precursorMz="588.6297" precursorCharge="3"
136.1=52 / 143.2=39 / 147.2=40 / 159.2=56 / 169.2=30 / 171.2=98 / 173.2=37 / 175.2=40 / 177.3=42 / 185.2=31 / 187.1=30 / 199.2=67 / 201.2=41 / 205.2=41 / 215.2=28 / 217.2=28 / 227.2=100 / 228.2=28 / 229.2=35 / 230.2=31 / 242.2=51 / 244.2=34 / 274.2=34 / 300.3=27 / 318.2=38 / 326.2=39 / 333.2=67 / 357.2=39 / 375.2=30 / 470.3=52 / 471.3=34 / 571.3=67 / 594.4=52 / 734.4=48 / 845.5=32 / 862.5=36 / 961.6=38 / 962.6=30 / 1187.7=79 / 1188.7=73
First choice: IGFSTAPEVQYTHWK
Posterior probability: 99%
Mods: none
Elemental formula: C83H118N20O23
Calculated monoisotopic mass: 1762.8679 Da
Mass error: -0.3 ppm
Matched intensity: 48%
Bonds covered: 10 of 14
Neutral mass: 1762.867 Da
Fragment matches:
136.1=52 Y immonium / 143.2=39 a2 / 147.2=40 y1 / 159.2=56 W immonium / 169.2=30 unknown / 171.2=98 b2 / 173.2=37 unknown / 175.2=40 unknown / 177.3=42 unknown / 185.2=31 unknown / 187.1=30 unknown / 199.2=67 unknown / 201.2=41 unknown / 205.2=41 unknown / 215.2=28 unknown / 217.2=28 unknown / 227.2=100 unknown / 228.2=28 unknown / 229.2=35 unknown / 230.2=31 unknown / 242.2=51 unknown / 244.2=34 unknown / 274.2=34 unknown / 300.3=27 b3-H2O / 318.2=38 b3 / 326.2=39 unknown / 333.2=67 y2 / 357.2=39 unknown / 375.2=30 unknown / 470.3=52 y3 / 471.3=34 unknown / 571.3=67 y4 / 594.4=52 y9++ / 734.4=48 y5 / 845.5=32 unknown / 862.5=36 y6 / 961.6=38 y7 / 962.6=30 unknown / 1187.7=79 y9 / 1188.7=73 y9 isotope

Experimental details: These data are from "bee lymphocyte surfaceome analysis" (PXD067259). The sample under study is from Apis mellifera. Sample details: material: hemocytes; extract: cell-surface tryptic shaving peptides. For digestion, trypsin was used. The spectra come from Orbitrap Exploris 240, and fragmentation was by HCD. Low-resolution MS/MS; allow 0.5 m/z on fragment masses.